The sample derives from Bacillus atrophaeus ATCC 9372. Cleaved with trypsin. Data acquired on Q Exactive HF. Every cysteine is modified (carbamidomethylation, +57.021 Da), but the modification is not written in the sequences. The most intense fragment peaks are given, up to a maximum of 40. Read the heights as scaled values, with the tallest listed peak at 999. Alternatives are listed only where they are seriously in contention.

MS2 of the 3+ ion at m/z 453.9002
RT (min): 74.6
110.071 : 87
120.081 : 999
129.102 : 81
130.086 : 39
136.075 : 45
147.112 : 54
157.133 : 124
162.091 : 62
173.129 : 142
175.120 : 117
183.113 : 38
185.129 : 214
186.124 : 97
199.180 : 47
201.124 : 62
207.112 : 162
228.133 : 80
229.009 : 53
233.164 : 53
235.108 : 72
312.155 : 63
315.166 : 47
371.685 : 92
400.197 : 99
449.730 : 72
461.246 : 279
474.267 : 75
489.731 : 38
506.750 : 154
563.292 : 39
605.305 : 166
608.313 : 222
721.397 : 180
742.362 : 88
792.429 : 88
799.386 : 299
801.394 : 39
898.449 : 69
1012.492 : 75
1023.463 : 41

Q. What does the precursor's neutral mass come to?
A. 1358.679 Da, where the mass equals 3 times (m/z − 1.00728).

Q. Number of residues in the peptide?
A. A total of 12 residues.

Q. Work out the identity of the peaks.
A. y1 = 175.120, y4 = 474.267, y5 = 605.305, y6 = 742.362, y6(2+) = 371.685, y7 = 799.386, y7(2+) = 400.197, y8 = 898.449, y8(2+) = 449.730, y9 = 1012.492, y9(2+) = 506.750, y10(2+) = 563.292, b2 = 235.108, a2 = 207.112, int(SI-CO) = 173.129, int(SI-H2O) = 183.113, int(SI) = 201.124, int(IN) = 228.133, int(SIN) = 315.166, imm H = 110.071, imm F = 120.081

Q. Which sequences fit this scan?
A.
1. FSINVGHMEVAR	confident, 99%

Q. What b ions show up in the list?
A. b2.